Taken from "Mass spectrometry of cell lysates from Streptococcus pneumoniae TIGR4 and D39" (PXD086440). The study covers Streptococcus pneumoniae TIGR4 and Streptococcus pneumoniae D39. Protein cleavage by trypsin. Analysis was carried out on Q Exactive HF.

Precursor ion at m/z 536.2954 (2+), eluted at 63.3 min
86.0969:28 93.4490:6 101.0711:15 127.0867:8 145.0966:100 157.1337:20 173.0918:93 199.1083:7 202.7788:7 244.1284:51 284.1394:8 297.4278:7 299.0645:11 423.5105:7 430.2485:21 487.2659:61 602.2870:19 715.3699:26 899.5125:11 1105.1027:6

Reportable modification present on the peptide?
No modifications to list.

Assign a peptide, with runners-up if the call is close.
* TAAIIDGPWK, almost certain

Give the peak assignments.
a2: 145.0966
b2: 173.0918
y4: 487.2659
b3: 244.1284
immonium L/I: 86.0969
y6: 715.3699
y3: 430.2485
y5: 602.2870
y8: 899.5125
internal-PW: 284.1394

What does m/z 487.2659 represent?
Assignment for m/z 487.2659: y4, i.e. the last 4 residues (GPWK), charge 1+.

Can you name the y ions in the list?
y3, y4, y5, y6 and y8.

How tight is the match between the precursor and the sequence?
Computed m/z 536.2953, giving +0.2 ppm error.